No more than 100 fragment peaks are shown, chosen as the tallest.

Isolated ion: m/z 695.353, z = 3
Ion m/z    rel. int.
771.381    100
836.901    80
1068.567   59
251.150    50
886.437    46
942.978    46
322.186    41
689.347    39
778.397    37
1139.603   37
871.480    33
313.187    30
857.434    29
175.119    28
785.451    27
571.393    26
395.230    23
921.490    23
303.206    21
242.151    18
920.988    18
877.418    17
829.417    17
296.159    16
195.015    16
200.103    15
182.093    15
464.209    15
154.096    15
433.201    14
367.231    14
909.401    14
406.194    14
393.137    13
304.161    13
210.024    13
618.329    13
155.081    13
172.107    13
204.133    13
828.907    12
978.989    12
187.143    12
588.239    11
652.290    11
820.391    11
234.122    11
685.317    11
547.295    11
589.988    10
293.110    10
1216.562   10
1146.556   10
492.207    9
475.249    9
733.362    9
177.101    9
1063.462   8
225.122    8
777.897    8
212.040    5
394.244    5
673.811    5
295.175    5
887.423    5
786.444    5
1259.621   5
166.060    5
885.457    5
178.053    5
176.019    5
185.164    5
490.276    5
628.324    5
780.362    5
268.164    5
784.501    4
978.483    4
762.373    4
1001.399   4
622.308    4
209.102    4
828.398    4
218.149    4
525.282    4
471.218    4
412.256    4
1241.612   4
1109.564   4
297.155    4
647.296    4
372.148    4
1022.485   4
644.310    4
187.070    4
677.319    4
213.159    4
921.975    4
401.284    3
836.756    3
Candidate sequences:
1. QALVMPSTQRDPIVDEER: 0.99
Modifications: none
Theoretical neutral mass: 2083.0368 Da
Explained intensity: 37%
Backbone bonds with an ion: 9 of 17
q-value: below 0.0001
Neutral mass: 2083.037 Da
Order not fixed by the main ion series: Q1-A2, P6-D11, P12-I13, V14-D15
Annotation: a2 at 172.107, y1 at 175.119, b2-H2O at 182.093, b2 at 200.103, b3-H2O at 295.175, b3-NH3 at 296.159, y2 at 304.161, b3 at 313.187, b4-H2O at 394.244, b4-NH3 at 395.230, b4 at 412.256, y3 at 433.201, b5-H2O at 525.282, y5 at 647.296, precursor-H2O^3+ at 689.347, y13-H2O^2+ at 762.373, y13^2+ at 771.381, y14^2+ at 836.901, y7 at 857.434, y15^2+ at 886.437, y16^2+ at 942.978

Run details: Sample source (organism): Pseudomonas aeruginosa PAO1. Sample details: strain: PAO1; material: cell lysate; medium: iron-starvation medium. Protease used: trypsin. Data acquired on Q Exactive.